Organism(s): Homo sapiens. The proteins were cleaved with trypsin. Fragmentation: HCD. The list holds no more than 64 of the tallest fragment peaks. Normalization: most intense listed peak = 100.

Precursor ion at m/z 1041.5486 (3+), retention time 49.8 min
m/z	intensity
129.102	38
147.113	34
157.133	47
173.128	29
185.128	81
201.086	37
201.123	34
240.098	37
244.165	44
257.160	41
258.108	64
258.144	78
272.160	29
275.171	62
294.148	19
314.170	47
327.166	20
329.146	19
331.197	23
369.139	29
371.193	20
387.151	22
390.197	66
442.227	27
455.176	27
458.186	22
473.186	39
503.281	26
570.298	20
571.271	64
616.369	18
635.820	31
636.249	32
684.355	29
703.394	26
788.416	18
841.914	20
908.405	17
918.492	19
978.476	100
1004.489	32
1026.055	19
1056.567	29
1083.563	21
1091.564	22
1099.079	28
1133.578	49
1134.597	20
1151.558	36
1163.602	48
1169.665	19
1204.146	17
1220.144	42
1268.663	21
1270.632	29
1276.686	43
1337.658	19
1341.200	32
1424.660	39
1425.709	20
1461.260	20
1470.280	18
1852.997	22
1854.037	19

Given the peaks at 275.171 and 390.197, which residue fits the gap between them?
The difference is 115.026, which corresponds to asparagine (N) with deamidation, residue mass 115.027.

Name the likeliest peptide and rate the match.
LAEQELIETSERVQLLHSQNTSLIN(deam)QK [confident]

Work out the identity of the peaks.
ion	m/z
y1-H2O	129.102
y1	147.113
a2	157.133
int(SL-CO)	173.128
b2	185.128
int(AE)	201.086
int(SL)	201.123
int(EQ-H2O)	240.098
y2-H2O	257.160
int(EQ)	258.108
y2-NH3	258.144
y2	275.171
b3	314.170
int(AEQ)	329.146
int(EQE-H2O)	369.139
int(QEL)	371.193
int(EQE)	387.151
y3	390.197
b4	442.227
int(AEQE)	458.186
y4	503.281
b5	571.271
y5	616.369
y11^2+	635.820
b6	684.355
y6	703.394
y8	918.492
y19^2+	1099.079
y10	1133.578
y20^2+	1163.602
y21^2+	1220.144
y11	1270.632
y22^2+	1276.686
y23^2+	1341.200
b16	1852.997

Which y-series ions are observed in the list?
y1, y2, y3, y4, y5, y6, y8, y10, y11, y19, y20, y21, y22 and y23.

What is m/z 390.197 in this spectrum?
The identity of the m/z 390.197 peak is y3: the last 3 residues (NQK), charge 1+.

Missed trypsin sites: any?
Missed cleavages: 1; C-terminal to R12.